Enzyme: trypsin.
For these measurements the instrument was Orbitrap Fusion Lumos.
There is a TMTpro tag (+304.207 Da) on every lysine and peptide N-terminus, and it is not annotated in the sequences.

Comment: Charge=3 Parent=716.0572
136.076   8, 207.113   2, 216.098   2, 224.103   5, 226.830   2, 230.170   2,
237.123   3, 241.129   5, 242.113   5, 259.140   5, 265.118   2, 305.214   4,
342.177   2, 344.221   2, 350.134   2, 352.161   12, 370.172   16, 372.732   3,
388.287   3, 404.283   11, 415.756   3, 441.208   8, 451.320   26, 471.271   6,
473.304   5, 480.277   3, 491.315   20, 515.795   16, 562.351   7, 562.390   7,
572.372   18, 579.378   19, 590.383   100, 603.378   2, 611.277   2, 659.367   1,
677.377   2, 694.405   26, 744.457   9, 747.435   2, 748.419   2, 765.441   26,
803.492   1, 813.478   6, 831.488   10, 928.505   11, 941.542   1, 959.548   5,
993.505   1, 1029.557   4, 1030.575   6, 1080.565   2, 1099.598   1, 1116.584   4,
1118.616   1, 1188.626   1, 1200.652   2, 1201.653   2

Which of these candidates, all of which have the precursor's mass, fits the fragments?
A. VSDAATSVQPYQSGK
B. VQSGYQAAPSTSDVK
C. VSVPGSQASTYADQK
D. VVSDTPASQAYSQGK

Answer: C
Ion types: b and y; matched: 5 for A, 2 for B, 14 for C and 3 for D.

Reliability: confident, 99%
Peak assignments: immonium Y = 136.076 | int SQ = 216.098 | int PGS-18 = 224.103 | int TY-28 = 237.123 | int PGS = 242.113 | int TY = 265.118 | whole tag = 305.214 | int YAD = 350.134 | int PGSQ = 370.172 | b1 = 404.283 | int PGSQA = 441.208 | y1 = 451.320 | b2-18 = 473.304 | b2 = 491.315 | y2-17 = 562.351 | a3 = 562.390 | b3-18 = 572.372 | y2 = 579.378 | b3 = 590.383 | y3-17 = 677.377 | y3 = 694.405 | b5 = 744.457 | y4-18 = 747.435 | y4-17 = 748.419 | y4 = 765.441 | a6 = 803.492 | b6-18 = 813.478 | b6 = 831.488 | y5 = 928.505 | b7-18 = 941.542 | b7 = 959.548 | y6 = 1029.557 | b8 = 1030.575 | b9-18 = 1099.598 | y7 = 1116.584 | b10-18 = 1200.652 | b10-18 isotope = 1201.653